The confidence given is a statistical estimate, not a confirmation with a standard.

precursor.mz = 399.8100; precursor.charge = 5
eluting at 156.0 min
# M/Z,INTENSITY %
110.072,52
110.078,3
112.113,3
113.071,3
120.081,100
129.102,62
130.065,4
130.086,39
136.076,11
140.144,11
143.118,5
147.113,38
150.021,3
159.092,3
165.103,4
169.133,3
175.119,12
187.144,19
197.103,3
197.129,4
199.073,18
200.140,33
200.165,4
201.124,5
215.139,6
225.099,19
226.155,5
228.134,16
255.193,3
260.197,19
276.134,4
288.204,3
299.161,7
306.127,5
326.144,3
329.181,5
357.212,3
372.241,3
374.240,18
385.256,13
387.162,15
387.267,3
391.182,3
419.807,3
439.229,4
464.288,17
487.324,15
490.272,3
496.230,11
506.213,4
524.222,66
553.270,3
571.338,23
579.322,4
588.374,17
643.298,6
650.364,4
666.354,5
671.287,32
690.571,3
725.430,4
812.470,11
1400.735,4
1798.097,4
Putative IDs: {"DRDHFQLGTLSHTLNIK": 0.90}
Mods: none; Theoretical neutral mass: 1994.0334 Da; Mass error: -9.9 ppm; Backbone bonds with an ion: 10 of 16; Source protein: AP-3 complex subunit beta-1 (AP3B1, O00203); Residues: 613-629; Taxon: Homo sapiens; Measured neutral mass: 1994.014 Da; Order not fixed by the main ion series: D1-D3, Q6-L10
Explained peaks: imm. H = 110.072, imm. F = 120.081, y1-H2O = 129.102, y1-NH3 = 130.086, y1 = 147.113, int. TL-CO = 187.144, int. SH-CO = 197.103, int. TL-H2O = 197.129, int. LN-CO = 200.140, int. LS = 201.124, int. TL = 215.139, int. SH = 225.099, int. LN = 228.134, y2 = 260.197, int. FQ = 276.134, int. SHT = 326.144, int. TLN = 329.181, y3-NH3 = 357.212, y3 = 374.240, b3 = 387.162, int. TLSH = 439.229, y4 = 487.324, a4 = 496.230, b4-H2O = 506.213, b4 = 524.222, y5 = 588.374, a5 = 643.298, b5 = 671.287, y6 = 725.430, y7 = 812.470

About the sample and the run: Sample origin: Homo sapiens. Sample conditions: strain: HEK293T; material: cells; method: Q Exactive, data-dependent MS/MS. Protease: trypsin. Fragmentation method: HCD.